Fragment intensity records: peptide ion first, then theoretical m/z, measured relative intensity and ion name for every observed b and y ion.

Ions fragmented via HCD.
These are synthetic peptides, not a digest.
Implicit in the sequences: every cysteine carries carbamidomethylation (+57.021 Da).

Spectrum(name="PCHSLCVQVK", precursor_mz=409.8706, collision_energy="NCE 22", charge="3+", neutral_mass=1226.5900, peak_list={147.113: (15, "y1"), 198.078: (5, "b3(2+)"), 237.158: (2, "y4(2+)"), 241.594: (17, "b4(2+)"), 246.181: (9, "y2"), 258.091: (3, "b2"), 298.136: (33, "b5(2+)"), 317.173: (17, "y5(2+)"), 373.715: (9, "y6(2+)"), 374.240: (13, "y3"), 378.152: (31, "b6(2+)"), 395.150: (18, "b3"), 417.231: (7, "y7(2+)"), 427.686: (9, "b7(2+)"), 473.308: (40, "y4"), 482.182: (31, "b4"), 485.761: (3, "y8(2+)"), 491.715: (28, "b8(2+)"), 541.250: (4, "b9(2+)"), 565.776: (32, "y9(2+)"), 595.266: (10, "b5"), 633.339: (100, "y5"), 746.423: (7, "y6"), 755.296: (6, "b6"), 833.455: (3, "y7"), 854.365: (3, "b7"), 982.423: (4, "b8")})

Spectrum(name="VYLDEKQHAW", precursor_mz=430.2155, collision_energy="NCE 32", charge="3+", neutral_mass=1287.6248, peak_list={205.097: (100, "y1"), 263.139: (14, "b2"), 276.134: (39, "y2"), 399.698: (15, "y6(2+)"), 413.193: (25, "y3"), 457.212: (22, "y7(2+)"), 491.250: (3, "b4"), 513.754: (33, "y8(2+)"), 541.252: (7, "y4"), 595.285: (25, "y9(2+)"), 669.347: (14, "y5"), 798.389: (12, "y6"), 913.416: (46, "y7"), 1026.500: (7, "y8")})

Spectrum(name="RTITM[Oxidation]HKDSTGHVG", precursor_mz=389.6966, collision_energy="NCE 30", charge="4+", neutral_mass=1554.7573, peak_list={175.108: (32, "y2"), 235.622: (3, "y5(2+)"), 236.648: (3, "b4(2+)"), 258.156: (72, "b2"), 312.167: (17, "y3"), 313.154: (5, "y9(3+)"), 333.840: (12, "b8(3+)"), 369.188: (56, "y4"), 371.240: (100, "b3"), 378.695: (3, "b6(2+)"), 400.698: (7, "y8(2+)"), 415.540: (3, "b11(3+)"), 442.742: (6, "b7(2+)"), 461.226: (11, "b12(3+)"), 469.228: (32, "y9(2+)"), 470.236: (14, "y5"), 472.288: (23, "b4"), 500.256: (10, "b8(2+)"), 542.746: (12, "y10(2+)"), 557.268: (11, "y6"), 593.269: (10, "y11(2+)"), 619.323: (11, "b5"), 622.806: (15, "b11(2+)"), 672.295: (16, "y7"), 756.382: (4, "b6"), 800.390: (13, "y8")})

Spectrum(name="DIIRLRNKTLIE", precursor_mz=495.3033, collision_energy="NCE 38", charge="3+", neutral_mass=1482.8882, peak_list={148.060: (100, "y1"), 229.118: (15, "b2"), 261.145: (27, "y2"), 384.248: (20, "b6(2+)"), 441.269: (11, "b7(2+)"), 505.317: (37, "b8(2+)"), 555.841: (48, "b9(2+)"), 603.371: (20, "y5"), 611.388: (6, "b5"), 612.383: (99, "b10(2+)"), 628.396: (3, "y10(2+)"), 668.925: (19, "b11(2+)"), 767.489: (3, "b6"), 881.532: (5, "b7")})

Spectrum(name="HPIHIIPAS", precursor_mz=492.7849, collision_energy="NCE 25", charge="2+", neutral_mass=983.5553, peak_list={106.050: (1, "y1"), 177.087: (1, "y2"), 235.119: (2, "b2"), 243.135: (1, "b4(2+)"), 274.140: (100, "y3"), 299.677: (4, "b5(2+)"), 348.203: (2, "b3"), 356.219: (11, "b6(2+)"), 387.224: (4, "y4"), 404.745: (8, "b7(2+)"), 424.255: (1, "y8(2+)"), 440.264: (11, "b8(2+)"), 485.262: (6, "b4"), 598.346: (12, "b5"), 637.367: (1, "y6"), 711.430: (73, "b6"), 750.451: (1, "y7"), 847.504: (2, "y8"), 879.520: (1, "b8")})

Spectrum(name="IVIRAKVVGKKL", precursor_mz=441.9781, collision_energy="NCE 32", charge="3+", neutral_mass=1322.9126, peak_list={132.102: (5, "y1"), 213.160: (12, "b2"), 241.676: (1, "b4(2+)"), 260.197: (27, "y2"), 272.694: (4, "y5(2+)"), 322.229: (3, "y6(2+)"), 341.242: (1, "b6(2+)"), 386.276: (1, "y7(2+)"), 388.292: (3, "y3"), 390.776: (15, "b7(2+)"), 440.311: (3, "b8(2+)"), 445.313: (18, "y4"), 468.821: (1, "b9(2+)"), 482.345: (5, "b4"), 499.845: (12, "y9(2+)"), 532.869: (11, "b10(2+)"), 544.382: (23, "y5"), 553.382: (1, "b5"), 556.387: (78, "y10(2+)"), 596.916: (12, "b11(2+)"), 605.922: (100, "y11(2+)"), 643.450: (7, "y6"), 681.477: (27, "b6"), 771.545: (1, "y7"), 780.545: (6, "b7"), 842.582: (1, "y8"), 879.614: (3, "b8"), 936.635: (3, "b9"), 998.683: (1, "y9"), 1064.730: (1, "b10")})

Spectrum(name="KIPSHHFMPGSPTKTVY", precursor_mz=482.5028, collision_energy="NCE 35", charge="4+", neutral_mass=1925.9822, peak_list={182.081: (65, "y1"), 234.134: (2, "b6(3+)"), 242.186: (12, "b2"), 281.150: (3, "y2"), 326.837: (1, "b8(3+)"), 350.698: (3, "b6(2+)"), 354.700: (43, "y6(2+)"), 382.197: (1, "y3"), 398.216: (1, "y7(2+)"), 424.232: (14, "b7(2+)"), 439.557: (13, "b12(3+)"), 473.240: (1, "b13(3+)"), 489.753: (24, "b8(2+)"), 510.292: (6, "y4"), 538.279: (3, "b9(2+)"), 563.330: (2, "b5"), 566.790: (10, "b10(2+)"), 610.306: (28, "b11(2+)"), 611.340: (10, "y5"), 658.832: (100, "b12(2+)"), 708.393: (12, "y6"), 847.457: (1, "b7"), 852.446: (1, "y8"), 978.498: (4, "b8")})

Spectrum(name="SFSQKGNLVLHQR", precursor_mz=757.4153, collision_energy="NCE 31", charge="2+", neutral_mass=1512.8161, peak_list={175.119: (30, "y1"), 235.108: (30, "b2"), 303.178: (16, "y2"), 322.140: (7, "b3"), 440.236: (38, "y3"), 532.820: (20, "y9(2+)"), 553.320: (35, "y4"), 596.849: (8, "y10(2+)"), 640.365: (47, "y11(2+)"), 652.389: (25, "y5"), 713.899: (11, "y12(2+)"), 765.473: (21, "y6"), 879.516: (17, "y7"), 936.537: (100, "y8"), 961.510: (10, "b9"), 1064.632: (37, "y9"), 1279.723: (13, "y11"), 1339.712: (7, "b12")})

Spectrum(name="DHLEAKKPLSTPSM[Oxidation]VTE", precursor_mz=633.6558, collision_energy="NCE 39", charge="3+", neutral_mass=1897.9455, peak_list={148.060: (35, "y1"), 249.108: (39, "y2"), 253.093: (100, "b2"), 366.177: (34, "b3"), 411.727: (1, "b7(2+)"), 495.212: (17, "y4"), 495.220: (17, "b4"), 516.795: (1, "b9(2+)"), 560.311: (1, "b10(2+)"), 566.257: (11, "b5"), 610.835: (7, "b11(2+)"), 659.362: (1, "b12(2+)"), 702.874: (3, "y13(2+)"), 702.878: (3, "b13(2+)"), 776.395: (2, "b14(2+)"), 822.447: (3, "b7"), 1032.584: (1, "b9"), 1220.663: (1, "b11")})

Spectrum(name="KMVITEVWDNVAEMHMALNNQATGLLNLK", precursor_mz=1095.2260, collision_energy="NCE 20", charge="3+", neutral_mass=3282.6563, peak_list={147.113: (10, "y1"), 260.143: (24, "b2"), 260.197: (21, "y2"), 359.211: (27, "b3"), 374.240: (34, "y3"), 472.295: (38, "b4"), 487.324: (24, "y4"), 702.385: (24, "b6"), 801.454: (59, "b7"), 819.443: (23, "y15(2+)"), 884.964: (45, "y16(2+)"), 892.429: (79, "b15(2+)"), 957.949: (57, "b16(2+)"), 985.003: (25, "y18(2+)"), 987.533: (30, "b8"), 993.468: (36, "b17(2+)"), 1050.010: (70, "b18(2+)"), 1071.616: (26, "y10"), 1102.560: (50, "b9"), 1149.073: (30, "y21(2+)"), 1164.053: (25, "b20(2+)"), 1228.082: (58, "b21(2+)"), 1242.112: (79, "y22(2+)"), 1291.646: (61, "y23(2+)"), 1298.743: (31, "y12"), 1315.672: (44, "b11"), 1356.168: (28, "y24(2+)"), 1369.780: (48, "y13"), 1406.692: (100, "y25(2+)"), 1455.719: (33, "b26(2+)"), 1512.768: (57, "y27(2+)"), 1578.288: (36, "y28(2+)")})

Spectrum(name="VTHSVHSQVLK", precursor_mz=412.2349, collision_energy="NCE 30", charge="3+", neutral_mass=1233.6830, peak_list={147.113: (94, "y1"), 201.123: (26, "b2"), 260.197: (35, "y2"), 331.174: (15, "b6(2+)"), 356.211: (27, "y6(2+)"), 438.720: (73, "b8(2+)"), 449.261: (26, "y8(2+)"), 487.324: (17, "y4"), 488.254: (28, "b9(2+)"), 517.791: (100, "y9(2+)"), 568.315: (61, "y10(2+)"), 574.356: (34, "y5"), 711.415: (32, "y6"), 897.515: (39, "y8")})